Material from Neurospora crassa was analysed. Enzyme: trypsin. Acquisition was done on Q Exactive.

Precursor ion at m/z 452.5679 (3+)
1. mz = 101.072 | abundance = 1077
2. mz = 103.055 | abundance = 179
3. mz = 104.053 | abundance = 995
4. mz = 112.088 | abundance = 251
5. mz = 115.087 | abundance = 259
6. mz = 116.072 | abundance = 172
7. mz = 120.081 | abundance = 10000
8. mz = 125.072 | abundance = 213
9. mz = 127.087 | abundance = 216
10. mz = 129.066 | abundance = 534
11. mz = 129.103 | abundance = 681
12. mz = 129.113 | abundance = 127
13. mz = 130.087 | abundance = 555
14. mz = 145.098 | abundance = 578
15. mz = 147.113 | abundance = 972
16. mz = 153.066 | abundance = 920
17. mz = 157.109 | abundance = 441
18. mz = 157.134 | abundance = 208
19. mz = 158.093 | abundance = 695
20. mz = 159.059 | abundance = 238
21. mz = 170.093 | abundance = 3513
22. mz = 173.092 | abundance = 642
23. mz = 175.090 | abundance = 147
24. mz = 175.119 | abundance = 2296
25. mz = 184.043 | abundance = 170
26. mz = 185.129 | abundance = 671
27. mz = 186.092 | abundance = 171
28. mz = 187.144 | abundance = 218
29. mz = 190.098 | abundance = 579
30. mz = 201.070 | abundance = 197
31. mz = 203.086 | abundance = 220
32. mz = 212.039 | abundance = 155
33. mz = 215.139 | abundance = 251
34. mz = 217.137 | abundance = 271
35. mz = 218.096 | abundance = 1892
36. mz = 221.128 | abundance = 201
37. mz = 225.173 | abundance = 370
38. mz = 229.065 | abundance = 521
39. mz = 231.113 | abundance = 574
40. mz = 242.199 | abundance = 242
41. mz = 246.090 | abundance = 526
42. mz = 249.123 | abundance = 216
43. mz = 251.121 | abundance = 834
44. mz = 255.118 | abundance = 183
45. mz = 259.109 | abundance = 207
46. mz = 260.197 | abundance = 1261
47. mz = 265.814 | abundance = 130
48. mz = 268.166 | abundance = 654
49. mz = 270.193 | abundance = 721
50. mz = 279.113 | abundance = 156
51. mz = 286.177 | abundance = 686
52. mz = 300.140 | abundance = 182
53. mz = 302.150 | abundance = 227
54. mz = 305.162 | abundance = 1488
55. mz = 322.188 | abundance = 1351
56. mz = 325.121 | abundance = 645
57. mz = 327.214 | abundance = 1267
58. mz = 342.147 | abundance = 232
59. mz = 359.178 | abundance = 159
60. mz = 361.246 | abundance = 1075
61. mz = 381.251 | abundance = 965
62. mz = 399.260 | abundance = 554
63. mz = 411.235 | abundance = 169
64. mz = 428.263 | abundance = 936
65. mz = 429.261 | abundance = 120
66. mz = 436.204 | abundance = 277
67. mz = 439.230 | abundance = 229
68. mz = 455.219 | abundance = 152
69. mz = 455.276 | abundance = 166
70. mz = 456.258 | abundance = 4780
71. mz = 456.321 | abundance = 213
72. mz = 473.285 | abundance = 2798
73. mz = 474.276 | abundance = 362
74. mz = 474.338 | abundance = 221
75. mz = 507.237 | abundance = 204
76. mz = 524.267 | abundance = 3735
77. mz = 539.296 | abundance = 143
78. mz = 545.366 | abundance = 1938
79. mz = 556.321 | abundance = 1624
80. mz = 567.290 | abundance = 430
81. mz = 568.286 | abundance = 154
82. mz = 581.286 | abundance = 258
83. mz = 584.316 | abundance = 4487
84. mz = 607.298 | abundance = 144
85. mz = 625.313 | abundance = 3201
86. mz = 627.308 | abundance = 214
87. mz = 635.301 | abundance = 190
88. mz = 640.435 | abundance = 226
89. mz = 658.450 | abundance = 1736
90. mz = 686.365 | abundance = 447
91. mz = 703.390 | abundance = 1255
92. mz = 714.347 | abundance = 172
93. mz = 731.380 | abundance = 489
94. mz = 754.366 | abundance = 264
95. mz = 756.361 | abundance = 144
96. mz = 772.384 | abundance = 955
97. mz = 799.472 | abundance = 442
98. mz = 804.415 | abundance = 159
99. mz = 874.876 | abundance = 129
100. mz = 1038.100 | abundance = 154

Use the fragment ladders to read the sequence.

With a charge of 3+, the precursor at m/z 452.5679 amounts to 1354.682 Da as a neutral molecule.

y ions: C-terminus first, starting mass water plus a proton (19.018):
y1 175.119: +156.101 = R
y2 322.188: +147.069 = F
y4 524.267: +202.079 = perhaps A + M, or T + T (order unknown)
y5 625.313: +101.046 = T
y6 772.384: +147.071 = F
From the last y ion up to MH+: 583.31 = an unassigned stretch

Here is the b series, read from the N-terminus and starting from a proton (1.007):
b2 270.193: +269.186 = perhaps L/I + R (order unknown)
b3 327.214: +57.021 = G
b4 456.258: +129.044 = E
b5 584.316: +128.058 = Q
b6 731.380: +147.064 = F

These steps get as far as [269.186]GEQFT[202.079]FR, leaving the gaps open.

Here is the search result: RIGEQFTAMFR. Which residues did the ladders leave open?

RI weighs 269.185, for the gap of 269.186.
AM weighs 202.078, for the gap of 202.079.
The whole peptide comes to 1354.682 Da, against 1354.682 measured.

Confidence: 99%
What each peak is:
| m/z | ion |
|---|---|
| 101.072 | imm. Q |
| 104.053 | imm. M |
| 112.088 | imm. R-NH3 |
| 120.081 | imm. F |
| 127.087 | b2-NH3(2+) |
| 129.113 | a1 |
| 145.098 | TA-CO internal |
| 157.109 | y1-H2O |
| 158.093 | y1-NH3 |
| 173.092 | TA internal |
| 175.090 | AM-CO internal |
| 175.119 | y1 |
| 203.086 | AM internal |
| 221.128 | FT-CO internal |
| 231.113 | FT-H2O internal |
| 242.199 | a2 |
| 249.123 | FT internal |
| 270.193 | b2 |
| 305.162 | y2-NH3 |
| 322.188 | y2 |
| 327.214 | b3 |
| 428.263 | a4 |
| 436.204 | y3-NH3 |
| 439.230 | b4-NH3 |
| 456.258 | b4 |
| 507.237 | y4-NH3 |
| 524.267 | y4 |
| 556.321 | a5 |
| 567.290 | b5-NH3 |
| 584.316 | b5 |
| 607.298 | y5-H2O |
| 625.313 | y5 |
| 703.390 | a6 |
| 731.380 | b6 |
| 754.366 | y6-H2O |
| 772.384 | y6 |